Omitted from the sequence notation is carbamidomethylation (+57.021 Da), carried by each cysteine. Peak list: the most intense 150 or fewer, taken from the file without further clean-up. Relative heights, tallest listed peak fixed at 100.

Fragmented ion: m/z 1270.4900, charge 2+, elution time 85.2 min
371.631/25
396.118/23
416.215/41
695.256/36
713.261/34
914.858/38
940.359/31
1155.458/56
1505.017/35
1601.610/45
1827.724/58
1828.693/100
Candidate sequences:
1) GAGFYGCPESCAQSQFGCCPDGK	60%
2) another sequence or form	40%
Peak assignments: {"416.215": "y4", "940.359": "y8", "1155.458": "y10", "1601.610": "y14", "1827.724": "y16", "713.261": "b7", "695.256": "b7-H2O"}

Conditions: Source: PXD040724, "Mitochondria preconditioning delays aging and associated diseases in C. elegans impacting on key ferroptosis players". Organism of origin: Caenorhabditis elegans. About 4000 worms per sample lysed with a TissueLyser II, in-solution tryptic digestion, micro-SPE clean-up, LC-MS/MS on a Q Exactive. Experimental condition: material: whole worms; extract: tryptic digest of worm lysate. Digestion was done with trypsin. Spectra were acquired on Q Exactive.